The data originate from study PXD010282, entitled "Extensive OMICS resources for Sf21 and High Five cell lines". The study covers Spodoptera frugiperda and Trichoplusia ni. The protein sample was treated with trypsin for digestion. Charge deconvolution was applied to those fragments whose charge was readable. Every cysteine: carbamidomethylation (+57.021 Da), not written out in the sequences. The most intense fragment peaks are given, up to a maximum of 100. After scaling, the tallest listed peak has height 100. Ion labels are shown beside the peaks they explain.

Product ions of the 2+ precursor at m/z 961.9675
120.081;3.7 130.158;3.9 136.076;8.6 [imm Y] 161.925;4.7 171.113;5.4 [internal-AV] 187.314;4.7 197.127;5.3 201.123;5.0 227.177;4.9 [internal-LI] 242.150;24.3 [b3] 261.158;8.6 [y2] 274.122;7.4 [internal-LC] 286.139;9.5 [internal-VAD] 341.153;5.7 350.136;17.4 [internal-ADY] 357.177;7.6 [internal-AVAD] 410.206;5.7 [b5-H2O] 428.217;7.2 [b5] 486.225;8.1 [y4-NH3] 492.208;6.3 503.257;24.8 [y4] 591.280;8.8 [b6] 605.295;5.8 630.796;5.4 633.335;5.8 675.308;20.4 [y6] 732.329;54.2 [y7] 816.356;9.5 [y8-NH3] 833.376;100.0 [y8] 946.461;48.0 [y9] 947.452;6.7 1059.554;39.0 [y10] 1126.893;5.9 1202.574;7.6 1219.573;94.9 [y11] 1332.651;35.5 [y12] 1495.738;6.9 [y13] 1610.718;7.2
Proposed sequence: AAVADYLCLITGGDNQNK
Assignment confidence: confident
Modified residues: only the fixed ones; Chemical formula: C81H131N23O29S; Precursor mass error: +0.0 ppm; Explained intensity: 87%; Cleavages seen: 11 of 17; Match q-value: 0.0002; Protein: DNA primase (LOC113504498, A0A7E5WR47); Location: 179-196; Precursor neutral mass: 1921.920 Da; Order taken from the database: A1-V3, A4-D5, G13-D14, N15-Q16, N17-K18